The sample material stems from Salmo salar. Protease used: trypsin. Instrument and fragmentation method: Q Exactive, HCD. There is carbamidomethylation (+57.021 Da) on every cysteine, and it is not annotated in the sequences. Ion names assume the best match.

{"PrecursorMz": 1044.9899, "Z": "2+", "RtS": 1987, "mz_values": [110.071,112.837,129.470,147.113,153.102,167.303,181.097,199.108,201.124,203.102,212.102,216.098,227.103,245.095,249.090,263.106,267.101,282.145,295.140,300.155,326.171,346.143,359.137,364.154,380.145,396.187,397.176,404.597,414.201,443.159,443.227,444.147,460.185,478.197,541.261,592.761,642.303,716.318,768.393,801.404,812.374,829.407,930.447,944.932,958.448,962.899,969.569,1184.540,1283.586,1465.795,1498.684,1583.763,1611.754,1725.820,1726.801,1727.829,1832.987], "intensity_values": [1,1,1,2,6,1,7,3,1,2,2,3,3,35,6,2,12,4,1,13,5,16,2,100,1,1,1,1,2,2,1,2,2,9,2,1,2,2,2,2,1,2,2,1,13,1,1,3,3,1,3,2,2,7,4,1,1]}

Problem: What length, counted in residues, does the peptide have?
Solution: 18 residues long.

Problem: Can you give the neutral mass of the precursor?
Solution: Evaluating 2 × (m/z − 1.00728) gives 2087.965 Da.

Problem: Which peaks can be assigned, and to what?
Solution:
267.101  y2 +M(ox)T
364.154  y3 +P
478.197  y4 +N
716.318  b6
829.407  b7 +L
958.448  b8 +E
1184.540  b10 +PE
1283.586  b11 +V
642.303  b11^2
1498.684  b13 +SQ
1611.754  b14 +L
1725.820  b15 +N
203.102  y2-CH4SO
249.090  y2-H2O
300.155  y3-CH4SO
346.143  y3-H2O
460.185  y4-H2O
1727.829  y15-H2O
812.374  b7-NH3
201.124  a2
801.404  a7
930.447  a8
199.108  int(EP-CO)
212.102  int(NP)
216.098  int(SQ)
227.103  int(EP)
245.095  int(PM(ox))
326.171  int(PEV)
359.137  int(NPM(ox))
541.261  int(PEVSQ)

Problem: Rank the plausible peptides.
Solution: VEDTDRLEPEVSQLNPM(ox)T, probability 99%

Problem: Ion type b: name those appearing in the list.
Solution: b6, b7, b8, b10, b11, b13, b14 and b15.

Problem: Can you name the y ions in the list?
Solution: y2, y3 and y4.